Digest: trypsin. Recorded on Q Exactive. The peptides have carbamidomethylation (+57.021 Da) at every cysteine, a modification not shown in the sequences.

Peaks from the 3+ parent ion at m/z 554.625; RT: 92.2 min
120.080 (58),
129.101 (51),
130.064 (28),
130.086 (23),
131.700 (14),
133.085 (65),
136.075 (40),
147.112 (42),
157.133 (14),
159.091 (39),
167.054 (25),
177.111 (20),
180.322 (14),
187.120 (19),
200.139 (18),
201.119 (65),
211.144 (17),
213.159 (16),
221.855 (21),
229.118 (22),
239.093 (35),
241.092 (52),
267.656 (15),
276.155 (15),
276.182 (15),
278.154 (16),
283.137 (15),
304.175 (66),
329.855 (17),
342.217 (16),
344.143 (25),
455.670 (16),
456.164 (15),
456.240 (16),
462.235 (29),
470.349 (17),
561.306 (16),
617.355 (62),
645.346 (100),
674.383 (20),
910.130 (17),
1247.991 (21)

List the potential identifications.
RFPPFLDDLVWEK (high)

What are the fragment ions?
120.080  imm F
129.101  y1-H2O
130.086  y1-NH3
147.112  y1
159.091  imm W
201.119  b3 2+
276.155  y2
276.182  a2
304.175  b2
344.143  LDD internal
462.235  y3
561.306  y4
617.355  a5
645.346  b5
674.383  y5

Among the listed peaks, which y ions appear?
y1, y2, y3, y4 and y5.

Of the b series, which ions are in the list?
b2, b3 and b5.

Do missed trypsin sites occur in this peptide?
Yes; the enzyme missed 1, after R1.